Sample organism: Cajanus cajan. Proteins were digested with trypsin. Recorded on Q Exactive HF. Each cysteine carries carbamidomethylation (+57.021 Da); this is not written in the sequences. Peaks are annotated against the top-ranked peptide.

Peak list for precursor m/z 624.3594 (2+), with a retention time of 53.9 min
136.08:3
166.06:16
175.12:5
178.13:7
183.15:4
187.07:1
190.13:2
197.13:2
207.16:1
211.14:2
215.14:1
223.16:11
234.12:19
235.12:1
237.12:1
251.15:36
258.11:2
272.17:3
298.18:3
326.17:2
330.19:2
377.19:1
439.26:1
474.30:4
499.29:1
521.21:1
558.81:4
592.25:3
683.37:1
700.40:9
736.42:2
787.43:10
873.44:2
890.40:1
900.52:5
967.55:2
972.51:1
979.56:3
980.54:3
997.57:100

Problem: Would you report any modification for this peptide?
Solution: No modification to report.

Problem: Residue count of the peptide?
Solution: Peptide length = 11 residues.

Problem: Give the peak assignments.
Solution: 175.12 y1; 474.30 y4; 700.40 y6; 787.43 y7; 900.52 y8; 997.57 y9; 499.29 y9^2; 251.15 b2; 683.37 y6-NH3; 979.56 y9-H2O; 980.54 y9-NH3; 558.81 y10-H2O^2; 330.19 b3-H2O; 223.16 a2; 183.15 internal PL-CO; 211.14 internal PL; 235.12 internal HP; 298.18 internal PLS; 326.17 internal PEV; 439.26 internal PEVI

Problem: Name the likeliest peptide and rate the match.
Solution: LHPLSPEVISR
Match probability: 0.99
Next best: none close

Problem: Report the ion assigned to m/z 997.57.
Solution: m/z 997.57 corresponds to y9, i.e. the last 9 residues (PLSPEVISR), charge 1+.

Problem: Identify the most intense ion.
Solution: m/z 997.57, ion y9, the last 9 residues (PLSPEVISR), charge 1+.